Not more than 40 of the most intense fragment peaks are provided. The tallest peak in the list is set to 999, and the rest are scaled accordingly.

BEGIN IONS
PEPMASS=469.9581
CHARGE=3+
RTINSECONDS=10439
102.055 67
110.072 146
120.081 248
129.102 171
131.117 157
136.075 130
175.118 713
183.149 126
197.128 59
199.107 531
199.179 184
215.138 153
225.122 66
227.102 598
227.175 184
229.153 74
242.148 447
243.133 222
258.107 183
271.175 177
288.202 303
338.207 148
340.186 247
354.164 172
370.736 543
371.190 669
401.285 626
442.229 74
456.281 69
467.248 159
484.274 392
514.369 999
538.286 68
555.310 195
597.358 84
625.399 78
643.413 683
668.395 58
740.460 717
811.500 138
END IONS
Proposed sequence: LQEILAPEIIIR
Estimated confidence: confident, 99%
Elemental formula: C65H114N16O18 | Precursor mass error: +2.0 ppm | Explained intensity: 86% | Backbone bonds with an ion: 10 of 11 | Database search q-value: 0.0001 | Precursor neutral mass: 1406.852 Da | Residues whose order the peaks leave open: L1-Q2
Labelled peaks: 175.118 is y1 +R, 288.202 is y2 +I, 401.285 is y3 +I, 514.369 is y4 +I, 643.413 is y5 +E, 740.460 is y6 +P, 370.736 is y6 2+, 811.500 is y7 +A, 242.148 is b2 +LQ, 371.190 is b3 +E, 484.274 is b4 +I, 597.358 is b5 +L, 668.395 is b6 +A, 271.175 is y2-NH3, 625.399 is y5-H2O, 225.122 is b2-NH3, 354.164 is b3-NH3, 467.248 is b4-NH3, 456.281 is a4, 199.107 is internal PE-CO, 199.179 is internal IL-CO, 215.138 is internal EI-CO, 227.102 is internal PE, 227.175 is internal IL, 243.133 is internal EI, 258.107 is internal QE, 340.186 is internal PEI, 102.055 is imm(E)

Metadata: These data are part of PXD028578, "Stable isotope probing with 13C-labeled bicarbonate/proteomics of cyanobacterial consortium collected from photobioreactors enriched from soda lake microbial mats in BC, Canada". Sample details: organism: cyanobacterial consortium (Candidatus Phormidium alkaliphilum with heterotrophic bacteria); material: cell pellet; treatment: 13C-bicarbonate (2% 13C); setting: stirred photobioreactor, 16:8 h light:dark. Cleavage enzyme: trypsin. Mass spectrometer: Q Exactive. Fragmentation method: HCD.